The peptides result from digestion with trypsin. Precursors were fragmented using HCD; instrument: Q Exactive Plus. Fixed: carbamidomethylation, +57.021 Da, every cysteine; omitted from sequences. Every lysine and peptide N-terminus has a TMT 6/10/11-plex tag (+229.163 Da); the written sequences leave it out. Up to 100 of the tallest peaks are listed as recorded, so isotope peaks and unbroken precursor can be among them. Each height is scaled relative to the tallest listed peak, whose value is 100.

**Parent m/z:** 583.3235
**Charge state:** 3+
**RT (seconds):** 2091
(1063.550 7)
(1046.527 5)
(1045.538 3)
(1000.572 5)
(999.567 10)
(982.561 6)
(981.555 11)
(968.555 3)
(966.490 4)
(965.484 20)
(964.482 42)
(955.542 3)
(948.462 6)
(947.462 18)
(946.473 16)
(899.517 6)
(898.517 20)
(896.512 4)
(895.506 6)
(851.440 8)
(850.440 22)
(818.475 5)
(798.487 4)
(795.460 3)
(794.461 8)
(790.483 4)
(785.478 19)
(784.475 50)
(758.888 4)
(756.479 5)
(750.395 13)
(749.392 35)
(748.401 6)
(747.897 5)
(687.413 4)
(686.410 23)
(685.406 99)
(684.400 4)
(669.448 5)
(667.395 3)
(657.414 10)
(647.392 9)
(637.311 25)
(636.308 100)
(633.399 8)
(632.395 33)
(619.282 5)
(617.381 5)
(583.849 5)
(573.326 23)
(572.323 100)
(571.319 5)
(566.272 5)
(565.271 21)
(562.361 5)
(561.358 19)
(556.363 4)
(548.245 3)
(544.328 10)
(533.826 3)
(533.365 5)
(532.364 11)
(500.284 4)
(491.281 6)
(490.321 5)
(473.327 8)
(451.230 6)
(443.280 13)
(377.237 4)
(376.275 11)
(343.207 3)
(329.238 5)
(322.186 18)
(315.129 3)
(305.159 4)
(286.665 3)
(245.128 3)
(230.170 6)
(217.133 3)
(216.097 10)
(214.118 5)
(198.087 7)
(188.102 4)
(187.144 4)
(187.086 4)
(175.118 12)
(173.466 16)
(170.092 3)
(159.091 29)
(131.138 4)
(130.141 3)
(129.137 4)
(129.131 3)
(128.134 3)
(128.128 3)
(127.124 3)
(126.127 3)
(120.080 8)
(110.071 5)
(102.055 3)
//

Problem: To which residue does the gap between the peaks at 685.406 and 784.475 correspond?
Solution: gap=99.069; residue=valine (V); residue mass=99.068

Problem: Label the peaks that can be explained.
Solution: y1 175.118, y2 322.186, y3 451.230, y4 565.271, y5 636.308, y6 749.392, y7 850.440, y8 964.482, y9 1063.550, b1 329.238, b2 443.280, b3 572.323, b4 685.406, b5 784.475, b6 898.517, b7 999.567, y2-NH3 305.159, y4-NH3 548.245, y5-NH3 619.282, y8-H2O 946.473, y8-NH3 947.462, y9-H2O 1045.538, y9-NH3 1046.527, b4-H2O 667.395, b7-H2O 981.555, a3 544.328, a4 657.414, a5 756.479, internal-NT-CO 188.102, internal-NT-H2O 198.087, internal-VN 214.118, internal-NT 216.097, internal-ANE 315.129, imm. E 102.055, imm. F 120.080, cleaved tag 230.170, tag reporter 126.127, tag reporter 127.124, tag reporter 128.128, tag reporter 128.134, tag reporter 129.131, tag reporter 129.137, tag reporter 130.141, tag reporter 131.138, y4 13C 566.272, b3 13C 573.326, y5 13C 637.311, b4 13C 686.410, b4 13C2 687.413, y6 13C 750.395, b5 13C 785.478, y7 13C 851.440, b6 13C 899.517, y8-NH3 13C 948.462, y8 13C 965.484, y8 13C2 966.490, b7-H2O 13C 982.561, b7 13C 1000.572

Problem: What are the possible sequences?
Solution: VNELVNTIANEFR
Est. probability: 99%
Other contenders: nothing close

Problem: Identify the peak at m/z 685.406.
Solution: The peak at m/z 685.406 is b4: the first 4 residues (VNEL), charge 1+.